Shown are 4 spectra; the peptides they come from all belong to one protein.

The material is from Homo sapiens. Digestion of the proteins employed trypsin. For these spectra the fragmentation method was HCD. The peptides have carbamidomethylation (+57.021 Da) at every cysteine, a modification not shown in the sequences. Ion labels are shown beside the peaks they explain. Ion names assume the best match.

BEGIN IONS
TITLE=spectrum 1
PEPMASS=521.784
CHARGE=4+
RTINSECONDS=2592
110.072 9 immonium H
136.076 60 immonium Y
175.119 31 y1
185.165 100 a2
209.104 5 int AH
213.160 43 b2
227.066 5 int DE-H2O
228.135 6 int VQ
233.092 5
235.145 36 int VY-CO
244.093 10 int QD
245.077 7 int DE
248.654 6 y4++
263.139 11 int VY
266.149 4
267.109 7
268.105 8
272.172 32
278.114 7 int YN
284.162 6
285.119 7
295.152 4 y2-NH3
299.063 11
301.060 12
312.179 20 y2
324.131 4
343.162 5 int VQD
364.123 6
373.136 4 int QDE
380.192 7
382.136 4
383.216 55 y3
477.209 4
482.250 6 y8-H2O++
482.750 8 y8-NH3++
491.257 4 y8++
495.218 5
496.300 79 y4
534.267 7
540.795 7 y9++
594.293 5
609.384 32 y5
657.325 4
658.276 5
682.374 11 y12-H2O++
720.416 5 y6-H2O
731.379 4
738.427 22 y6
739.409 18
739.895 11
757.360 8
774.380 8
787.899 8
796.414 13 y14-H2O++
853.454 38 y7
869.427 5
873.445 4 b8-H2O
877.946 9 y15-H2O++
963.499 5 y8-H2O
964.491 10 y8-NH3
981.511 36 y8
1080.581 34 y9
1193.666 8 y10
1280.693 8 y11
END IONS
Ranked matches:
1. VLVYNNTSIVQDEILAHR - almost certain

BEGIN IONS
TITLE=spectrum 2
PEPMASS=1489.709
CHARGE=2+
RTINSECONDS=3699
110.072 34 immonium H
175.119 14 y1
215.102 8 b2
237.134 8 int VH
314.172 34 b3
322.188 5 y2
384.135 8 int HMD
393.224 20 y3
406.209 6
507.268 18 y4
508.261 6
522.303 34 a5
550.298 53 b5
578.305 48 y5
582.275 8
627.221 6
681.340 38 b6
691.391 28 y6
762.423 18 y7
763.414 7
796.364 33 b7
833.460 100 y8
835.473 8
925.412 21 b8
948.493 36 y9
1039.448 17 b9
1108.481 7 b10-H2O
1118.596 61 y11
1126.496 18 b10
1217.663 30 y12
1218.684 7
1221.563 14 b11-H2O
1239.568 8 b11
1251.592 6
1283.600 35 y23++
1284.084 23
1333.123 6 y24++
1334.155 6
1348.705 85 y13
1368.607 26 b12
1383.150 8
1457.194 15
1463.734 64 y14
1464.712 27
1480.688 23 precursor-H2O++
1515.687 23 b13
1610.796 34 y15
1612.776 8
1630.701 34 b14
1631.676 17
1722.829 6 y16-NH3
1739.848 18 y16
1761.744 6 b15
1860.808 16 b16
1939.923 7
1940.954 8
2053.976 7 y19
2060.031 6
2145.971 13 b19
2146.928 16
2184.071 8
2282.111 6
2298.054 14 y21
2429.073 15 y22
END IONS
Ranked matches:
1. VDVVHMDENSLEFDMVGIDAAIANAFR - almost certain

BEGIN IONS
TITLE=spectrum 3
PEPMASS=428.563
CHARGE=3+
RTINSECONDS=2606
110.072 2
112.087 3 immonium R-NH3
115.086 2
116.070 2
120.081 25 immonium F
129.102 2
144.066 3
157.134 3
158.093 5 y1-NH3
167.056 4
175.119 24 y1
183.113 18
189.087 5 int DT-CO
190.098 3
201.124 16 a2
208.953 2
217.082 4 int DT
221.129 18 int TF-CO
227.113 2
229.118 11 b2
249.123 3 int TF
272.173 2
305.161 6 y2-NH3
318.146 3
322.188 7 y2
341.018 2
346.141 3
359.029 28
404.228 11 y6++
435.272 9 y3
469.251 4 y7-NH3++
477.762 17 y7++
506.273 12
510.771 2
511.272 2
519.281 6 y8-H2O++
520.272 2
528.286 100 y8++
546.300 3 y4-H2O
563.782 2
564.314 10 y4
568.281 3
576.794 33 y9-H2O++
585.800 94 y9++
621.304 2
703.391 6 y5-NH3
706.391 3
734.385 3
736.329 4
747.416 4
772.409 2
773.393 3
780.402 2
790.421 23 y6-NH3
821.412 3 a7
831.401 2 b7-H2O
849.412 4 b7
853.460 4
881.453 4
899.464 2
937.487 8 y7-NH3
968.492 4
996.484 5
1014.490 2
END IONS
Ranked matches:
1. LDTFSREIFR - almost certain

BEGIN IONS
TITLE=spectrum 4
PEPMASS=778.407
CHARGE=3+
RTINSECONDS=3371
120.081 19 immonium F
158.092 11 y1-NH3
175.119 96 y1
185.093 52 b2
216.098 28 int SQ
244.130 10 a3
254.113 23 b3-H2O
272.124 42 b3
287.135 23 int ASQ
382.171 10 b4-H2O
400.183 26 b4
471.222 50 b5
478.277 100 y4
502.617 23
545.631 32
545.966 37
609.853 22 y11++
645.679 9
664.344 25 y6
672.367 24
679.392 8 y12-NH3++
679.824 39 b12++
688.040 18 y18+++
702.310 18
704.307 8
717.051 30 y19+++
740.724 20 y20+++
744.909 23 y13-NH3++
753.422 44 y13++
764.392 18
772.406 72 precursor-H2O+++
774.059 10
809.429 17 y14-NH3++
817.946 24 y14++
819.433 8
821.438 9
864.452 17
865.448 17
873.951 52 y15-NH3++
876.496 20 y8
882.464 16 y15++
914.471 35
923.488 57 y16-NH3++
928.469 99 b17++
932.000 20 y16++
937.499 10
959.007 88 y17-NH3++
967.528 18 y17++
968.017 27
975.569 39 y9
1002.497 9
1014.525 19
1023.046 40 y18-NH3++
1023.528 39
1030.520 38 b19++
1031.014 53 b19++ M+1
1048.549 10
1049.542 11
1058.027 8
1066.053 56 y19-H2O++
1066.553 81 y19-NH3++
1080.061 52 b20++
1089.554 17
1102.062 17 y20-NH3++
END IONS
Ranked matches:
1. [Acetyl]-AASQAVEEMRSRVVLGEFGVR - almost certain

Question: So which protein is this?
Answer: DNA-directed RNA polymerases I and III subunit RPAC1 (POLR1C, O15160).

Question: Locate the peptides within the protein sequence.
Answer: AASQAVEEMRSRVVLGEFGVR (2-22), VDVVHMDENSLEFDMVGIDAAIANAFR (51-77), VLVYNNTSIVQDEILAHR (92-109), LDTFSREIFR (280-289).

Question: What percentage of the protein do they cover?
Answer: They cover 22% of the protein, 76 of its 346 residues.